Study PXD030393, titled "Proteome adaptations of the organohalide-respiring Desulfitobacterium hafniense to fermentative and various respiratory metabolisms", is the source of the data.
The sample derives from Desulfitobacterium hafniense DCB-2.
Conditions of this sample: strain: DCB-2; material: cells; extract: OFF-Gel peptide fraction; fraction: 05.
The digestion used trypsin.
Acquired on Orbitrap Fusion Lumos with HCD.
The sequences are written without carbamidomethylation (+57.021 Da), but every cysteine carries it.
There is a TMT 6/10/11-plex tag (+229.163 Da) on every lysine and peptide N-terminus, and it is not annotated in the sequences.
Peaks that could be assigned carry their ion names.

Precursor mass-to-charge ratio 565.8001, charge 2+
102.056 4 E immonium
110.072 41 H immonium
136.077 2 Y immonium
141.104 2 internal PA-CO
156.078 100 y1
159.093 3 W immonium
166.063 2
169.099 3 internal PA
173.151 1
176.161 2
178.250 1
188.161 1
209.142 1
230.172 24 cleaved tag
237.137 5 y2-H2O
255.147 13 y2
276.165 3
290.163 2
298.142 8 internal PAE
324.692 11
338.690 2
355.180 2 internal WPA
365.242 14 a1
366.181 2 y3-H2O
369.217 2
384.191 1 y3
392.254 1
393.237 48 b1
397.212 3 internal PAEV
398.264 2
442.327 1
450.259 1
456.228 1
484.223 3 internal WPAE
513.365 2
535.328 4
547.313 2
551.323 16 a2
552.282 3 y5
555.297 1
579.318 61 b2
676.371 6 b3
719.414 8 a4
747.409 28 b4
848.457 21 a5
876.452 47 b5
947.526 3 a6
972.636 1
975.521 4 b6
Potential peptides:
#1 YWPAEVH, almost certain
Mods: only the fixed ones
Elemental formula: C52[13C]4H76N11[15N]O13
Calculated monoisotopic mass: 1129.5759 Da
Error: +8.6 ppm
Intensity explained: 91%
Cleavages seen: 6 of 6
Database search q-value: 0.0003
Source protein: Methionine--tRNA ligase (metG, B8FY31)
Species: Desulfitobacterium hafniense
Measured neutral mass: 1129.586 Da
Cleavage: one end was not made by the enzyme
Order not shown by the fragments: none